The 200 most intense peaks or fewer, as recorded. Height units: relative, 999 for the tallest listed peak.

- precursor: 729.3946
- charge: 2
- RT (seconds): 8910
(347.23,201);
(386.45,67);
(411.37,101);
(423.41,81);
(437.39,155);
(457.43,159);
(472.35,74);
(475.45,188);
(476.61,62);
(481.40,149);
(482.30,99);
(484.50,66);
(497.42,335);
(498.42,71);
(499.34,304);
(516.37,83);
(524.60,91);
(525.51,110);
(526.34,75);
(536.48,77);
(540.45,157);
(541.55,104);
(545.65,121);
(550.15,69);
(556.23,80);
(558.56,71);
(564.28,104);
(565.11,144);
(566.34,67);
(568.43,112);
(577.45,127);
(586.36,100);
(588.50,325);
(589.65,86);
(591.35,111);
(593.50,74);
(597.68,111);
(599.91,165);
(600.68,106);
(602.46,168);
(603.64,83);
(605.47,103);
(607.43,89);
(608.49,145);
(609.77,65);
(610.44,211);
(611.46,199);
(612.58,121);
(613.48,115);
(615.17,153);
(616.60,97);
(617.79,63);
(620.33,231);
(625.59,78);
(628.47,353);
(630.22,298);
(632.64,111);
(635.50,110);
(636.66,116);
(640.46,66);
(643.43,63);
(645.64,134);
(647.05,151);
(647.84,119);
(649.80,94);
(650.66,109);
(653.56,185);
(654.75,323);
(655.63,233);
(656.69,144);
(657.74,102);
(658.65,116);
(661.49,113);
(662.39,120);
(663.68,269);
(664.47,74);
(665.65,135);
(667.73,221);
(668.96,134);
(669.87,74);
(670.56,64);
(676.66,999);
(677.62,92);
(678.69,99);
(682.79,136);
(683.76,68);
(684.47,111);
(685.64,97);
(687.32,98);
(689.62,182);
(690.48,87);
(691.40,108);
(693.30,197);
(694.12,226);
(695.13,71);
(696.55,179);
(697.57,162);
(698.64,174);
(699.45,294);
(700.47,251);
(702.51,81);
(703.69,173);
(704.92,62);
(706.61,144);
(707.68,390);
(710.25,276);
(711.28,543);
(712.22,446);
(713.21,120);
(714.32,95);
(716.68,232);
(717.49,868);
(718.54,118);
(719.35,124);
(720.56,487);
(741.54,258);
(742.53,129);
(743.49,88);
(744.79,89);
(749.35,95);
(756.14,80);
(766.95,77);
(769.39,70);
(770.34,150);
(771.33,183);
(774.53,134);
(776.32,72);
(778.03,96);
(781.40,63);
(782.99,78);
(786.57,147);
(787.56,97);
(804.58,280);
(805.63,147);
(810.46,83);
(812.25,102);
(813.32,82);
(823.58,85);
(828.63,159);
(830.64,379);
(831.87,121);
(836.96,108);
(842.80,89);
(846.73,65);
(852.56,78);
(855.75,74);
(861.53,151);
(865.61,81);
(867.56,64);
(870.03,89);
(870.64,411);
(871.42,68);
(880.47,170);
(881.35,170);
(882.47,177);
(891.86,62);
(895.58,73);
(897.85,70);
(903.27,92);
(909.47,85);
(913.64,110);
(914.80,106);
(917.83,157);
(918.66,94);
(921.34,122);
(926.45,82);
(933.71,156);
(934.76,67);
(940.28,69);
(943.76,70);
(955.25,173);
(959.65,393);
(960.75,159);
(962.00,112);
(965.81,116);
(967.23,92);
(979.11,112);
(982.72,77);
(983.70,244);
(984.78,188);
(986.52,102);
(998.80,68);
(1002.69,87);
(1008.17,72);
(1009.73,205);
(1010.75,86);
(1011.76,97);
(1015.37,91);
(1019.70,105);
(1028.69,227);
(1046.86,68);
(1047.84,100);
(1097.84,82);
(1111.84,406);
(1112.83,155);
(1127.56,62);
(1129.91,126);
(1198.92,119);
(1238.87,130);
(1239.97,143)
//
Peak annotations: 717.49 = y6, 720.56 = prec-H2O++, 870.64 = b8, 1111.84 = b10, 959.65 = y8, 830.64 = y7, 628.47 = b6, 588.50 = y5, 499.34 = b5, 741.54 = b7, 983.70 = b9, 610.44 = b6-H2O, 984.78 = b9 isotope, 475.45 = y4, 960.75 = y8 isotope, 1112.83 = b10 isotope, 481.40 = b5-H2O, 742.53 = b7 isotope, 718.54 = y6 isotope, 589.65 = y5 isotope, 852.56 = b8-H2O, 386.45 = b4, 476.61 = y4 isotope
Proposed peptide: TVQGLEIELQSQL (near certain, 99%)
Modified residues: none | Chemical formula: C63H108N16O23 | Cleavages seen: 7 of 12 | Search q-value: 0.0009 | Protein's organism: Sus scrofa | Precursor neutral mass: 1456.775 Da | Termini: one end was not made by the enzyme | Stretches of unproven order: T1-G4, S11-L13

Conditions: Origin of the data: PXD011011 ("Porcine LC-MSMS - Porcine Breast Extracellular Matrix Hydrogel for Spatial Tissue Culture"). The material is from Sus scrofa domesticus. Breast fatty tissue homogenised, defatted, decellularised with Triton X-100 or CHAPSO plus lipase, lyophilised; ECM proteins extracted with NaCl and urea/thiourea gradient, pooled, dialysed; LC-MS/MS on LTQ Orbitrap Elite. Recorded for this sample: material: decellularized breast fatty tissue extracellular matrix. Protein digestion was performed with trypsin. Source instrument: LTQ Orbitrap Elite. Fragments were measured at unit resolution, so match them within 0.5 m/z.